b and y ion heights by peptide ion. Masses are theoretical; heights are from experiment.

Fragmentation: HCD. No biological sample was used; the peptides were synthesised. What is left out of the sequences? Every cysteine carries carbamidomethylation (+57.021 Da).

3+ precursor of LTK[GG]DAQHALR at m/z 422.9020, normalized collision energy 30
175.119	37	y1
215.139	28	b2
248.653	29	y4++
288.203	25	y2
348.201	16	y6++
359.240	72	y3
405.714	40	y7++
490.251	8	b8++
496.299	79	y4
526.783	77	y8++
572.304	6	b4
577.307	100	y9++
624.358	22	y5
695.395	45	y6
810.422	92	y7

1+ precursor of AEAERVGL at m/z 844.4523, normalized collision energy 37
189.123	4	y2
201.087	100	b2
272.124	38	b3
288.192	7	y3
401.167	14	b4
444.293	33	y4
557.268	55	b5
644.373	49	y6
713.358	7	b7

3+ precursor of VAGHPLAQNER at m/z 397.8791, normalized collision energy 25
171.113	7	b2
175.119	5	y1
288.169	2	b6++
304.162	1	y2
365.193	3	b4
414.222	17	y7++
418.204	7	y3
482.752	11	y8++
511.262	18	y9++
546.263	8	y4
546.781	100	y10++
575.330	2	b6
617.300	13	y5
646.367	3	b7
730.384	4	y6
827.437	55	y7

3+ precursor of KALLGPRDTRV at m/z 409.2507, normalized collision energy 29
200.139	1	b2
375.235	30	y3
400.722	8	y7++
426.259	4	b8++
457.264	11	y8++
513.806	38	y9++
549.325	100	y10++

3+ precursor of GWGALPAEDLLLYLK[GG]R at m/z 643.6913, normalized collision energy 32
175.119	15	y1
244.108	54	b2
301.130	33	b3
347.206	3	y4++
372.167	20	b4
403.748	2	y5++
417.257	22	y2
485.251	15	b5
530.341	40	y3
638.867	2	y9++
674.385	1	y10++
693.404	100	y4
722.912	69	y11++
779.454	17	y12++
806.488	90	y5
843.483	1	y14++
897.410	7	b9
919.572	45	y6
1010.494	6	b10
1032.656	14	y7
1123.578	3	b11
1147.683	17	y8
1276.726	13	y9
1347.763	11	y10
1444.816	15	y11

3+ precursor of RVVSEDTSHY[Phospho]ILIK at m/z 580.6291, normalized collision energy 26
147.113	38	y1
260.197	6	y2
433.730	12	y6++
477.246	14	y7++
527.770	35	y8++
571.320	44	b5
627.761	20	b10++
684.303	64	b11++
686.347	22	b6
729.395	14	y5
740.845	100	b12++
787.394	5	b7
797.387	17	b13++
874.427	7	b8

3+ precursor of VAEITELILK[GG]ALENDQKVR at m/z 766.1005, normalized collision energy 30
171.113	37	b2
175.119	5	y1
274.187	2	y2
300.155	35	b3
380.209	1	y6++
413.239	5	b4
501.272	1	y8++
514.287	3	b5
530.341	7	y4
536.791	3	y9++
643.330	3	b6
645.368	3	y5
657.860	10	y10++
714.402	23	y11++
756.414	2	b7
759.411	9	y6
770.944	25	y12++
827.486	26	y13++
869.498	2	b8
888.453	12	y7
892.007	29	y14++
942.531	100	y15++
999.073	39	y16++
1001.537	11	y8
1063.594	51	y17++
1072.575	17	y9
1099.113	31	y18++
1314.712	9	y10
1427.797	5	y11
1540.881	2	y12

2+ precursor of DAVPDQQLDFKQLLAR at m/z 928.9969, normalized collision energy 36
175.119	29	y1
187.071	63	b2
246.156	23	y2
286.140	8	b3
359.240	22	y3
472.324	24	y4
495.790	1	y8++
552.332	3	y9++
600.383	42	y5
616.362	3	y10++
680.391	10	y11++
728.478	36	y6
737.904	14	y12++
786.431	61	y13++
835.965	4	y14++
875.546	100	y7
990.573	96	y8
1103.657	75	y9
1231.716	36	y10
1359.774	18	y11
1474.801	12	y12
1571.854	41	y13

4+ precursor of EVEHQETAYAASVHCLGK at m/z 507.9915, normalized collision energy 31
147.113	15	y1
159.113	8	y3++
204.134	25	y2
229.118	5	b2
307.658	16	y5++
317.218	9	y3
357.192	12	y6++
369.187	14	y10+++
400.708	35	y7++
436.226	77	y8++
471.745	100	y9++
477.249	31	y4
553.277	71	y10++
557.935	3	y15+++
588.795	23	y11++
600.949	2	y16+++
614.308	70	y5
623.278	2	b5
639.319	10	y12++
703.840	2	y13++
713.376	25	y6
752.321	5	b6
800.408	57	y7
871.445	49	y8
924.406	6	b8
942.483	36	y9
1105.546	6	y10

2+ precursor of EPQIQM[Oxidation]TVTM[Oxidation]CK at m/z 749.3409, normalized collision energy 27
147.113	9	y1
227.103	2	b2
307.143	36	y2
355.161	11	b3
454.179	35	y3
468.245	7	b4
515.722	16	y8++
555.227	100	y4
572.264	13	y9++
596.304	4	b5
636.293	20	y10++
654.295	27	y5
684.820	24	y11++
755.343	51	y6
902.378	73	y7
943.455	2	b8
1030.437	96	y8
1044.503	2	b9
1143.521	27	y9
1271.579	7	y10

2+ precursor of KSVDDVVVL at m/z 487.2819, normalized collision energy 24
132.102	29	y1
231.170	31	y2
372.200	8	b7++
421.735	5	b8++
545.257	2	b5
644.325	21	b6
743.393	100	b7
842.462	51	b8